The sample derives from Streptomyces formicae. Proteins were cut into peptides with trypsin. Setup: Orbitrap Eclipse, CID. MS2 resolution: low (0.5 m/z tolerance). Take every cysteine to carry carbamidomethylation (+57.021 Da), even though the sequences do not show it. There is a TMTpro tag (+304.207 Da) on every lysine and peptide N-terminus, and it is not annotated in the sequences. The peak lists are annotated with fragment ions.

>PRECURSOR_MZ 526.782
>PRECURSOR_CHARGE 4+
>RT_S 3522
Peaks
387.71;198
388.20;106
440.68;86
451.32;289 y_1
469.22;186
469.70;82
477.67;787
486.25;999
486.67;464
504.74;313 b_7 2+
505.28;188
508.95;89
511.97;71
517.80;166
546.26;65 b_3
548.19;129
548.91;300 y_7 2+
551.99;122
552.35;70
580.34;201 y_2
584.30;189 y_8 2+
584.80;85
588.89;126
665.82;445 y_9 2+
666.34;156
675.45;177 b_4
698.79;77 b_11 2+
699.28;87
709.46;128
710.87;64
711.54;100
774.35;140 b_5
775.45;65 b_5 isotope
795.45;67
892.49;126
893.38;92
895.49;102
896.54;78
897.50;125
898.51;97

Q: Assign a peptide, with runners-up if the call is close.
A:
1. AVAEVYASDDAQEK (very strong)

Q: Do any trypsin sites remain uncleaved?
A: It has none.

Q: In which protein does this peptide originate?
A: Catalase-peroxidase (katG, A0A291Q0V3), residues 705 to 718.

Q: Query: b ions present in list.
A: b3, b4, b5, b7 and b11.